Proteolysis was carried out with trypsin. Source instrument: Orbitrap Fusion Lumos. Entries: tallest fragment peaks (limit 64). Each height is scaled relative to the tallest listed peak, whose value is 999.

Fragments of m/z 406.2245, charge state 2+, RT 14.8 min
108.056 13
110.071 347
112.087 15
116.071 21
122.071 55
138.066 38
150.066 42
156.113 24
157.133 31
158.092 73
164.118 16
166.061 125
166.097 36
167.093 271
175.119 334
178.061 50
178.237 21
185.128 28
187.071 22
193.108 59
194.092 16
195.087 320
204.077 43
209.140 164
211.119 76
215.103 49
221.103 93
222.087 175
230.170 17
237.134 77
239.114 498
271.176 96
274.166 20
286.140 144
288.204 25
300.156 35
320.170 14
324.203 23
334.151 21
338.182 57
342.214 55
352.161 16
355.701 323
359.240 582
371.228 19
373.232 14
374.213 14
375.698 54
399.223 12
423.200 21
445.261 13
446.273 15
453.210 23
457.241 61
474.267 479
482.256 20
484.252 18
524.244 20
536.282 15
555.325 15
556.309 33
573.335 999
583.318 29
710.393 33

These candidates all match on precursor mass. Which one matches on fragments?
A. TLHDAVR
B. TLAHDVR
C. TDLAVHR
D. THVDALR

D, THVDALR.

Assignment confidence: very strong, 99%
Matched peaks: 110.071 imm(H), 112.087 imm(R-17), 157.133 int. AL-28, 158.092 y1-17, 175.119 y1, 185.128 int. AL, 187.071 int. DA, 209.140 int. HV-28, 211.119 a2, 215.103 int. VD, 221.103 b2-18, 237.134 int. HV, 239.114 b2, 271.176 y2-17, 286.140 int. VDA, 288.204 y2, 300.156 int. DAL, 320.170 b3-18, 338.182 b3, 342.214 y3-17, 352.161 int. HVD, 355.701 y6(2+), 359.240 y3, 399.223 int. VDAL, 423.200 int. HVDA, 453.210 b4, 457.241 y4-17, 474.267 y4, 524.244 b5, 555.325 y5-18, 556.309 y5-17, 573.335 y5, 710.393 y6